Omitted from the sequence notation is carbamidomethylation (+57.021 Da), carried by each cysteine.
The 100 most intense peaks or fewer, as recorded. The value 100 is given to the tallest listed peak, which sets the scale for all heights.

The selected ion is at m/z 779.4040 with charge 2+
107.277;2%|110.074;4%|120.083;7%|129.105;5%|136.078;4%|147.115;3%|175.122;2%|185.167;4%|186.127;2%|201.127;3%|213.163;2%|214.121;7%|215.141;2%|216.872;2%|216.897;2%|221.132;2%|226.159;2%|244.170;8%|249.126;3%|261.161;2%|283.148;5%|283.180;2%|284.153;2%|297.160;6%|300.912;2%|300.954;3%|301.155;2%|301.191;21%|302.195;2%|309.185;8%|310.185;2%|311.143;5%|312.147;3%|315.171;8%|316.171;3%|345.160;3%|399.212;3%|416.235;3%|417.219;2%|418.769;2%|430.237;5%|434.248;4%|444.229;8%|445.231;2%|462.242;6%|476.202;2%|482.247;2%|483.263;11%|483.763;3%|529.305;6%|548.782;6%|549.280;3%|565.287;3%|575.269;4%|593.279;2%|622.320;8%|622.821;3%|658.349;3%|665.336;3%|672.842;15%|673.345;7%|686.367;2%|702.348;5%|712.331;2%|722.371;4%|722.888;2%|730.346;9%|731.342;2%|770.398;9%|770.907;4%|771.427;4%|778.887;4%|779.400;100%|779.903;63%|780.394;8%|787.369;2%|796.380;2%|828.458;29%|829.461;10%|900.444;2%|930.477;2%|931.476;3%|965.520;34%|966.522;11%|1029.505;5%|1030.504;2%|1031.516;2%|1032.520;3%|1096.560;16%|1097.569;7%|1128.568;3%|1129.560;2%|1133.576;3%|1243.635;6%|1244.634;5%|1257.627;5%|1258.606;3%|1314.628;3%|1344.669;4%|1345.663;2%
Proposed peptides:
- GGVTFMHGLEVEGPK - 0.99
Modifications: none
Precursor neutral mass: 1556.793 Da
Stretches of unproven order: none
Annotation: 110.07 -> imm H | 120.08 -> imm F | 129.11 -> y(1)-H2O | 147.12 -> y(1) | 186.13 -> a(3) | 201.13 -> int. VT | 214.12 -> b(3) | 221.13 -> int. TF-CO | 226.16 -> y(2)-H2O | 244.17 -> y(2) | 249.13 -> int. TF | 283.18 -> y(3)-H2O | 297.16 -> b(4)-H2O | 301.19 -> y(3) | 302.20 -> y(3) isotope | 315.17 -> b(4) | 430.24 -> y(4) | 434.25 -> a(5) | 444.23 -> b(5)-H2O | 445.23 -> b(5)-H2O isotope | 462.24 -> b(5) | 483.26 -> y(9)^2 | 483.76 -> y(9)^2 isotope | 529.31 -> y(5) | 548.78 -> y(10)^2 | 549.28 -> y(10)^2 isotope | 565.29 -> a(6) | 575.27 -> b(6)-H2O | 593.28 -> b(6) | 622.32 -> y(11)^2 | 622.82 -> y(11)^2 isotope | 658.35 -> y(6) | 672.84 -> y(12)^2 | 673.35 -> y(12)^2 isotope | 702.35 -> a(7) | 712.33 -> b(7)-H2O | 722.37 -> y(13)^2 | 730.35 -> b(7) | 770.40 -> prec-H2O^2 | 770.91 -> prec-H2O^2 isotope | 771.43 -> y(7) | 779.40 -> prec^2 | 779.90 -> prec^2 isotope | 787.37 -> b(8) | 828.46 -> y(8) | 829.46 -> y(8) isotope | 900.44 -> b(9) | 965.52 -> y(9) | 966.52 -> y(9) isotope | 1029.51 -> b(10) | 1030.50 -> b(10) isotope | 1031.52 -> b(10) 2nd isotope | 1096.56 -> y(10) | 1097.57 -> y(10) isotope | 1128.57 -> b(11) | 1243.64 -> y(11) | 1244.63 -> y(11) isotope | 1257.63 -> b(12) | 1314.63 -> b(13) | 1344.67 -> y(12) | 1345.66 -> y(12) isotope

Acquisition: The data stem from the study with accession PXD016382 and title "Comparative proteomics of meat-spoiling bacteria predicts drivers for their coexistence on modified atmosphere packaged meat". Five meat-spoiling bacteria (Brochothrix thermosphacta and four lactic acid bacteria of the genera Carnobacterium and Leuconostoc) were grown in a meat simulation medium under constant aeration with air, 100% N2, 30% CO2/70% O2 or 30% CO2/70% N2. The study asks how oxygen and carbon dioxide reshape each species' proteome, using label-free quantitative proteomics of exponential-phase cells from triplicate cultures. The sample: material: bacterial cells; medium: meat simulation medium; time: exponential growth phase. The protein sample was treated with trypsin for digestion. Spectra were acquired by HCD fragmentation; the instrument was Q Exactive HF-X.